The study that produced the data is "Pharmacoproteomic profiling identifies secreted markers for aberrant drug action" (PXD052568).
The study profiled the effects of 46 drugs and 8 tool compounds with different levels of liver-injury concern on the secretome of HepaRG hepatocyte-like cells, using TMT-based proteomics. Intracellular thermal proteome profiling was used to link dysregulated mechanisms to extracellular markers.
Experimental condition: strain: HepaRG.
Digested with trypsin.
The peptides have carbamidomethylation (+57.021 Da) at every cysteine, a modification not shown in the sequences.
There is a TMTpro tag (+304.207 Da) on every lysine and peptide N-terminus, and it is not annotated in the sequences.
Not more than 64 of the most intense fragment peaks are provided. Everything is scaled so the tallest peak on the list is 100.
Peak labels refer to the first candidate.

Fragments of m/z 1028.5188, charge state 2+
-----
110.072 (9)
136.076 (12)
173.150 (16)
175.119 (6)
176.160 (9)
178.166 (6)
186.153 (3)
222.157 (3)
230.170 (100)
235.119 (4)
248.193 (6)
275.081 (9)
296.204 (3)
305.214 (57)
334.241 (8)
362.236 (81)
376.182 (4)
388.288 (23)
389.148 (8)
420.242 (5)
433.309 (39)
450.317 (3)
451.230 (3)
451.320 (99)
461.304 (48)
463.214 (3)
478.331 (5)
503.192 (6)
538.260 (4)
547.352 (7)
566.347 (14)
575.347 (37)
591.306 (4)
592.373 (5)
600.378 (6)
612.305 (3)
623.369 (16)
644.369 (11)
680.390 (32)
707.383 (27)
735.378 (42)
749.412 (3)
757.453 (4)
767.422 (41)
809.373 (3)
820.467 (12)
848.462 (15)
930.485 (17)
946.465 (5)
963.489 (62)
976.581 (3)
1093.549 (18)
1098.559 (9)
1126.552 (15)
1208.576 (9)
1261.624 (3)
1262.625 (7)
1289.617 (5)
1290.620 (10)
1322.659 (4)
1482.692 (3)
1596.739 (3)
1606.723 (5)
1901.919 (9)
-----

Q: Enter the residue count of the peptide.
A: 13 amino acid residues.

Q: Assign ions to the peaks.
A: 451.320: y1 +K, 566.347: y2 +D, 623.369: y3 +G, 680.390: y4 +G, 767.422: y5 +S, 930.485: y6 +Y, 1093.549: y7 +Y, 1208.576: y8 +D, 362.236: b1 +G, 461.304: b2 +V, 575.347: b3 +N, 735.378: b4 +C, 848.462: b5 +I, 963.489: b6 +D, 1126.552: b7 +Y, 1289.617: b8 +Y, 749.412: y5-H2O, 946.465: b6-NH3, 334.241: a1, 433.309: a2, 547.352: a3, 707.383: a4, 820.467: a5, 1098.559: a7, 1261.624: a8, 275.081: internal-NC, 389.148: internal-CID, 503.192: internal-NCID, 136.076: Imm-Y, 305.214: tag ion

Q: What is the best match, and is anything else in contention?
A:
  GVNCIDYYSGGDK (confident)

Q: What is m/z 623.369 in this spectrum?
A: The ion at m/z 623.369 is y3, corresponding to the last 3 residues (GDK), charge 1+.

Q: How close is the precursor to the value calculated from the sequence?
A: The m/z should be 1028.5187 in theory, so the error is +0.1 ppm.

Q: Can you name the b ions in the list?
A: b1, b2, b3, b4, b5, b6, b7 and b8.